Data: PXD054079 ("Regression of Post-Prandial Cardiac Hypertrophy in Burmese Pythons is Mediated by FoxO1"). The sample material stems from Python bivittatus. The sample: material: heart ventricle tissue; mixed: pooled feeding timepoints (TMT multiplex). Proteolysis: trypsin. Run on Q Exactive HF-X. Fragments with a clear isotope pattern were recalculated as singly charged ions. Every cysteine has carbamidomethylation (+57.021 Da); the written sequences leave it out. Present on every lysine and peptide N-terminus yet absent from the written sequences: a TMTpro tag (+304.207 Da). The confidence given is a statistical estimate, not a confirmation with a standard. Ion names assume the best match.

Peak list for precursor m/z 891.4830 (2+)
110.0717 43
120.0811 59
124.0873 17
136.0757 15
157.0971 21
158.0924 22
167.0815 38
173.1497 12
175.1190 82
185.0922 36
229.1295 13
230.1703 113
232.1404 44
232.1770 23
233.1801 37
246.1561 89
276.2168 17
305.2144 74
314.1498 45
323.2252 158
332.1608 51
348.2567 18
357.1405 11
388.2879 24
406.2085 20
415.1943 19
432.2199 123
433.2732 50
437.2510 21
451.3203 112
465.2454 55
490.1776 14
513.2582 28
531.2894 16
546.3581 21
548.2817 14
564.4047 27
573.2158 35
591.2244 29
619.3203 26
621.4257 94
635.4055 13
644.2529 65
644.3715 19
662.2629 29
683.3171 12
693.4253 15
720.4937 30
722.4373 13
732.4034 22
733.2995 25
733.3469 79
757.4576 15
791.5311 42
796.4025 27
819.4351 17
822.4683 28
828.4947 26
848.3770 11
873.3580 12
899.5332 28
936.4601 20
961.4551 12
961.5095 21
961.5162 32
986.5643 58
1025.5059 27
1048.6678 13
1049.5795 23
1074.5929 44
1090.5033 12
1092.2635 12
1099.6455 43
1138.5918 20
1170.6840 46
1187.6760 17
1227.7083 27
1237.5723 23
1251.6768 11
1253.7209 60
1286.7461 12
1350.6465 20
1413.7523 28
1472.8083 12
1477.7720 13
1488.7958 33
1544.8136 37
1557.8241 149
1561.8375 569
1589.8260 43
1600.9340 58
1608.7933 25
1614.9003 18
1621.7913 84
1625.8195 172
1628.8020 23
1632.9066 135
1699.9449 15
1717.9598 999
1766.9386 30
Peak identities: y4 (432.2199), y2 (246.1561), y1 (175.1190), tag ion (305.2144), y13-CH4SO (1253.7209), y10 (986.5643), b1 (465.2454), y12 (1170.6840), b8-CH4SO (1074.5929), b13-H2O (1589.8260), y11 (1099.6455), y9 (899.5332), b7 (1025.5059), b4 (796.4025), y8 (828.4947), b3-CH4SO (619.3203), y1-NH3 (158.0924), b4-CH4SO (732.4034), b7-CH4SO (961.5095), a1 (437.2510), b8 (1138.5918), b6-H2O (936.4601), y6 (644.3715), y4-NH3 (415.1943), b5-CH4SO (819.4351), b9-CH4SO (1187.6760), y5 (531.2894), y7 (757.4576), b2-CH4SO (548.2817), y2-NH3 (229.1295), b12-CH4SO (1472.8083), b10-CH4SO (1286.7461), b3 (683.3171), b9 (1251.6768)
Peptide call: CM(+15.99)ALSAAILVGEAR (confidence 99%)
Elemental formula: C69[13C]7H133N19[15N]2O23S2 | Mass error: +0.8 ppm | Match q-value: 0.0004 | Source protein: Methylmalonate-semialdehyde/malonate-semialdehyde dehydrogenase [acylating], mitochondrial (ALDH6A1, A0A9F3VZN7) | Protein positions: 319-332 | Organism: Python bivittatus | Neutral mass: 1780.951 Da